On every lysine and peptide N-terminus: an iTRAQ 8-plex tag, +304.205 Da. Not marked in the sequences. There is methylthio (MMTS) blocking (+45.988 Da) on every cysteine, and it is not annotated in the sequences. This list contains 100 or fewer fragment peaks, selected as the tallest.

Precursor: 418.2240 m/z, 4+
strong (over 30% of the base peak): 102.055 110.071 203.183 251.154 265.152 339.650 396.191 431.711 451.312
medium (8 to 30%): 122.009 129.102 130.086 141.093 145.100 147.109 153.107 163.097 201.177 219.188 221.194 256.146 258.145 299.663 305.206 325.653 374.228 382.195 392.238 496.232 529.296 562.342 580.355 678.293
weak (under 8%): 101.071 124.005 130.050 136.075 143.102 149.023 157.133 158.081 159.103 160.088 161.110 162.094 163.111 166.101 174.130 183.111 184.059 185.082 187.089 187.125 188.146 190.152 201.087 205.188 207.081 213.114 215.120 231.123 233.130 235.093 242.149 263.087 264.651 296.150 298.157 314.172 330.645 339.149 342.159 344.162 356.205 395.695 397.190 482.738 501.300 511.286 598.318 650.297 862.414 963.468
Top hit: SHCIAEVEK
Match confidence: almost certain
Calculated mass: 1668.8789 Da | Share of listed intensity explained: 55% | Backbone bonds with an ion: 8 of 8 | From protein: Albumin (ALB, P02769) | Position in protein: 310-318 | Order not shown by the fragments: none
Assignments: 451.312 -> y_1, 580.355 -> y_2, 392.238 -> b_1, 529.296 -> b_2, 265.152 -> b_2^2, 678.293 -> b_3, 339.650 -> b_3^2, 396.191 -> b_4^2, 862.414 -> b_5, 431.711 -> b_5^2, 496.232 -> b_6^2, 562.342 -> y_2-H2O, 511.286 -> b_2-H2O, 256.146 -> b_2-H2O^2, 330.645 -> b_3-H2O^2, 501.300 -> a_2, 650.297 -> a_3, 201.087 -> internal AE, 235.093 -> internal CI-CO, 263.087 -> internal CI, 102.055 -> Imm-E, 110.071 -> Imm-H

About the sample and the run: The sample was prepared from Trichinella pseudospiralis. Sample details: material: excretory-secretory products of muscle larvae; time: muscle larva stage; isolates mixed: USA, Australia, Russia (2 channels each). Protein digestion was performed with trypsin. Analysis was carried out on Q Exactive.